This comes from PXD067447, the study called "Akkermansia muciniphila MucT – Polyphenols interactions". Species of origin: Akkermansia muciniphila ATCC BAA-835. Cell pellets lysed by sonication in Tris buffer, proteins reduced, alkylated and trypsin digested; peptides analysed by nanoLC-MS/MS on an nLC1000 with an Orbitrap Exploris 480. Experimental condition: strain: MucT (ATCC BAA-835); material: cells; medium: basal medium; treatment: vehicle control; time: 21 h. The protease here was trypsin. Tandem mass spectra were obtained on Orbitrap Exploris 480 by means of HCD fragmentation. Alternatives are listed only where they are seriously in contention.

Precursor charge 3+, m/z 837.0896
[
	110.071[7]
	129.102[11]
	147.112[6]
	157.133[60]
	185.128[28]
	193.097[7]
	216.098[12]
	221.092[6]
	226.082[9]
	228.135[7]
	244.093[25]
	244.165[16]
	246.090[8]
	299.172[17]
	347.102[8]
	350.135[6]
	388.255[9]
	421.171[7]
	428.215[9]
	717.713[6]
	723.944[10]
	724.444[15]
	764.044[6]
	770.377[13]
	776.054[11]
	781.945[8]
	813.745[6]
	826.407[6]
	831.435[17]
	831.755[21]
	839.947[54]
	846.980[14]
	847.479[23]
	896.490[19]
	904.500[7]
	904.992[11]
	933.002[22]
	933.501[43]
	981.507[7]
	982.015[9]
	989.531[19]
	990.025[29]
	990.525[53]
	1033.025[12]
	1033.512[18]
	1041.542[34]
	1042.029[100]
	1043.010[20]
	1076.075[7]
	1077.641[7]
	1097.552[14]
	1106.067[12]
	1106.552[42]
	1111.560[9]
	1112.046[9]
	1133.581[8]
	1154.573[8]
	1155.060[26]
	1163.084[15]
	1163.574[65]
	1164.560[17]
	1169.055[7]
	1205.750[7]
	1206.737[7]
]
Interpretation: ALNECNGDMDAAVKYLREKGIAK (0.99)
Formula: C106H177N31O35S2; Theoretical neutral mass: 2508.2465 Da; Precursor error: +0.2 ppm; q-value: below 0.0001; Protein: Elongation factor Ts (tsf, B2UPX5); Protein positions: 26-48; Neutral mass: 2508.247 Da; Order not shown by the fragments: A1-L2, M9-D10, A11-V13, Y15-K19, G20-A22
Peak labels: 157.133: a2; 990.525: y18(2+) isotope; 933.501: y17(2+) isotope; 990.025: y18(2+); 185.128: b2; 847.479: y15(2+) isotope; 933.002: y17(2+); 299.172: b3; 1163.084: y21(2+); 724.444: y13(2+) isotope; 846.980: y15(2+); 1033.025: y19-17(2+); 129.102: y1-18; 723.944: y13(2+); 982.015: y18-17(2+) isotope; 388.255: y4; 428.215: b4; 347.102: internal NEC; 1077.641: y9; 904.500: y16(2+); 981.507: y18-17(2+); 1205.750: y10; 147.112: y1